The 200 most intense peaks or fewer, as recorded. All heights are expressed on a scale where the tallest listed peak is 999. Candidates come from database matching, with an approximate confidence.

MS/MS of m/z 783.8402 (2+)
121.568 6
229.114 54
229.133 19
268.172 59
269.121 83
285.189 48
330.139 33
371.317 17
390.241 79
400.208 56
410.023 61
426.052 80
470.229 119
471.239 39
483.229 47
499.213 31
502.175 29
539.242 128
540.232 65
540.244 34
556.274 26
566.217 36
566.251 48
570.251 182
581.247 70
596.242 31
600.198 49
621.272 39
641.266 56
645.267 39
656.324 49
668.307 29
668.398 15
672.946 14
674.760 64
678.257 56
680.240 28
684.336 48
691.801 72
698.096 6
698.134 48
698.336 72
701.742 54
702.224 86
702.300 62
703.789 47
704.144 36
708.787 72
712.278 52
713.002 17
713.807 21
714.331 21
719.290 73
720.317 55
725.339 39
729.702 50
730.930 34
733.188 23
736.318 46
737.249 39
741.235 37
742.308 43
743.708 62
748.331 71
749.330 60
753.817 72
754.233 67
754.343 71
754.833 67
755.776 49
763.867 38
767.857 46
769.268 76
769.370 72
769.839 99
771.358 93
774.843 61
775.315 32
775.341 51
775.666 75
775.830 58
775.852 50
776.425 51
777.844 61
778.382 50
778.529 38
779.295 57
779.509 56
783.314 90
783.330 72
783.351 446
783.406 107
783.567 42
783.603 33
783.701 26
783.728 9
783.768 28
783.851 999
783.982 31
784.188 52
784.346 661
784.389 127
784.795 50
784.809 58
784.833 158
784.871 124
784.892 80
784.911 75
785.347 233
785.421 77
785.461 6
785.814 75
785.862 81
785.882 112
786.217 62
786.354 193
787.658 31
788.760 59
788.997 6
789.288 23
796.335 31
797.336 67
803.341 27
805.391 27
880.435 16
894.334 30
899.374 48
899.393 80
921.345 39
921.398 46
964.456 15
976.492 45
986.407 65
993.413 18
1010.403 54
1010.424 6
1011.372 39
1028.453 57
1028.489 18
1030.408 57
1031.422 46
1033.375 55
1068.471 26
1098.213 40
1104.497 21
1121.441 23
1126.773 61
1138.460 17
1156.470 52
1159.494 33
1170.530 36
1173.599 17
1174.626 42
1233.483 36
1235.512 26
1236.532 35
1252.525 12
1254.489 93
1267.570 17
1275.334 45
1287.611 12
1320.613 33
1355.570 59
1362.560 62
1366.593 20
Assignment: no confident match
Neutral mass: 1565.666 Da

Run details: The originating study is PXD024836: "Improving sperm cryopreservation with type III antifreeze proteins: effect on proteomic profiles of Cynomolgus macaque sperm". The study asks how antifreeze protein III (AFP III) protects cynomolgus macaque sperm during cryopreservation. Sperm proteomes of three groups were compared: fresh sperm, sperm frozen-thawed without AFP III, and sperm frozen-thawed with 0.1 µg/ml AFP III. The sample: organism: Macaca fascicularis; material: sperm. The enzyme used for digestion was trypsin. MS used: timsTOF Pro.